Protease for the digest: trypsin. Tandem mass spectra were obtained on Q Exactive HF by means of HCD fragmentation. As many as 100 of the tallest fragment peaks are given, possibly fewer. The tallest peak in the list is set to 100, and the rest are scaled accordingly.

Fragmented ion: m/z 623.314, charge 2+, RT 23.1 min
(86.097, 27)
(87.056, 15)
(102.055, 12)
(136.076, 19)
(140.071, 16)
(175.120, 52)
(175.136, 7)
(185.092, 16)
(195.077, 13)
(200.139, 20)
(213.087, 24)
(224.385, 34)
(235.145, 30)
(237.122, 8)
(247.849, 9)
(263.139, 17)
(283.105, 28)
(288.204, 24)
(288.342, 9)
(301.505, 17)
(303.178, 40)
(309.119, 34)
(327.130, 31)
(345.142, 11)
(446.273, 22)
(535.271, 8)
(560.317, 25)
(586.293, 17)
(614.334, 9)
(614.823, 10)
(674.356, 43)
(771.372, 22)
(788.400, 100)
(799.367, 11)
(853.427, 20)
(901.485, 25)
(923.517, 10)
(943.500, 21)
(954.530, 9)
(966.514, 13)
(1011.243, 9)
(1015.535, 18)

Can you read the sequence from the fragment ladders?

Precursor m/z = 623.314, charge = 2+, neutral mass = 1244.613 Da.

y ladder from the C-terminus, baseline water + proton = 19.018:
y1 175.120: +156.102 = R
y2 288.204: +113.084 = L/I
y4 446.273: +158.069 = a gap that fits A + S, or G + T (order open)
y5 560.317: +114.044 = N
y6 674.356: +114.039 = N
y7 788.400: +114.044 = N
y8 901.485: +113.085 = L/I
y9 1015.535: +114.050 = N
Spacing between the final y ion and MH+: 230.09 = a gap that fits E + T (order open)

Partial sequence: <230.09>NLNNN<158.069>LR. Each L may be isoleucine.

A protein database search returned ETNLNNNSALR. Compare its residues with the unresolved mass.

The gap of 230.09 is ET, calculated 230.090.
The gap of 158.069 is SA, calculated 158.069.
Total: 1244.611 Da calculated, 1244.613 Da from the precursor.

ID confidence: confident
Interpreted peaks:
86.097	imm(L/I)
87.056	imm(N)
102.055	a1
175.120	y1
213.087	b2-H2O
288.204	y2
327.130	b3-H2O
345.142	b3
446.273	y4
560.317	y5
674.356	y6
771.372	y7-NH3
788.400	y7
901.485	y8
1015.535	y9